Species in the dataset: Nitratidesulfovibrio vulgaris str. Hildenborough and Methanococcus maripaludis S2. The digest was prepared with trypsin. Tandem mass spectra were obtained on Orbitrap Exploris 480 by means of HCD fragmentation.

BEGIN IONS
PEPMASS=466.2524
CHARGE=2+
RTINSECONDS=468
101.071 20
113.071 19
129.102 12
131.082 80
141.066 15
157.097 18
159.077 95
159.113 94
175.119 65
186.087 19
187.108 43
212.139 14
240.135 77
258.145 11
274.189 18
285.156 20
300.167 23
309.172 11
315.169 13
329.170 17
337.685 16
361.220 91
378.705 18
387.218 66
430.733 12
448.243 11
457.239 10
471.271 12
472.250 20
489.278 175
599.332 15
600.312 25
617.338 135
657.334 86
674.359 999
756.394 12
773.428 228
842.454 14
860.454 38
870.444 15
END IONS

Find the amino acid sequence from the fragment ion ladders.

With a charge of 2+, the precursor at m/z 466.2524 amounts to 930.490 Da as a neutral molecule.

The y series is read from the C-terminus and starts from water plus a proton (19.018):
y1 175.119: +156.101 = R
y2 274.189: +99.070 = V
y3 361.220: +87.031 = S
y4 489.278: +128.058 = Q
y5 617.338: +128.060 = Q
y6 674.359: +57.021 = G
y7 773.428: +99.069 = V
y8 860.454: +87.026 = S
Delta mass, final y ion to intact peptide (MH+): 71.04 = A

b series | from N-terminus | start H+ (1.007):
b2 159.077: +158.070 = possibly A + S, or G + T
b3 258.145: +99.068 = V
b4 315.169: +57.024 = G

The matching sequence is ASVGQQSVR, which has a calculated mass of 930.488 Da.

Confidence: near certain
Fragment matches: 674.36 = y6 | 773.43 = y7 | 489.28 = y4 | 617.34 = y5 | 159.08 = b2 | 159.11 = int. SV-CO | 361.22 = y3 | 657.33 = y6-NH3 | 131.08 = a2 | 240.14 = b3-H2O | 387.22 = y7^2 | 175.12 = y1 | 187.11 = int. SV | 860.45 = y8 | 600.31 = y5-NH3 | 300.17 = y5-H2O^2 | 285.16 = int. VGQ | 472.25 = y4-NH3 | 101.07 = Imm-Q | 186.09 = int. GQ | 157.10 = int. VG | 378.71 = y7-NH3^2 | 274.19 = y2 | 329.17 = y6-NH3^2 | 337.69 = y6^2 | 599.33 = y5-H2O | 141.07 = b2-H2O | 842.45 = y8-H2O | 315.17 = b4 | 430.73 = y8^2 | 129.10 = int. VG-CO | 471.27 = y4-H2O | 756.39 = y7-NH3 | 309.17 = y5^2 | 258.15 = b3